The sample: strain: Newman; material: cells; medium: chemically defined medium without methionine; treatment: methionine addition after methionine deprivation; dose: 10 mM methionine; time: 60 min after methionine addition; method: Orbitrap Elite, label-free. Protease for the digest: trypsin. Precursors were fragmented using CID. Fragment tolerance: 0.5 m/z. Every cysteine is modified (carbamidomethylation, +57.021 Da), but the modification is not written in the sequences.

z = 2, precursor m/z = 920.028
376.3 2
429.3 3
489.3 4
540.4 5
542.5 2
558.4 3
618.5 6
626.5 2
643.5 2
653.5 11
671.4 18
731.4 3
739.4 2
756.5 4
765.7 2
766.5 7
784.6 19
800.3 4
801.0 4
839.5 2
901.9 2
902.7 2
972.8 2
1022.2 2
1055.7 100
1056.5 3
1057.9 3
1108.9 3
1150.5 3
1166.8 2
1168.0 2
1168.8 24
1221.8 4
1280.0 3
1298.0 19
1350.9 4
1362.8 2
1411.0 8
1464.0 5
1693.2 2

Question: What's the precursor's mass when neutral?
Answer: 1838.041 Da, where the mass equals 2 times (m/z − 1.00728).

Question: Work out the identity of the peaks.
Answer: 376.3: y3+ | 429.3: b4+ | 489.3: y4+ | 542.5: b5+ | 618.5: y5+ | 653.5: b6-H2O+ | 671.4: b6+ | 731.4: y6+ | 756.5: a7+ | 766.5: b7-H2O+ | 784.6: b7+ | 1055.7: y9+ | 1056.5: y9+ isotope | 1108.9: b10+ | 1168.8: y10+ | 1221.8: b11+ | 1280.0: y11-H2O+ | 1298.0: y11+ | 1350.9: b12+ | 1411.0: y12+ | 1464.0: b13+

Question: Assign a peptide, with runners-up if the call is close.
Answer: ISEVLELPNLIEIQTK
P(correct): 0.99

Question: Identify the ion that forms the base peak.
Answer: The peak at m/z 1055.7 is the ion y9+, which here means the last 9 residues (PNLIEIQTK), charge 1+.

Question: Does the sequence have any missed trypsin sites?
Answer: No, none.

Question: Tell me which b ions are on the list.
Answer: b4, b5, b6, b7, b10, b11, b12 and b13.

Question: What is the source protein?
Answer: DNA-directed RNA polymerase subunit beta (rpoB, A6QEJ4), residues 20 to 35.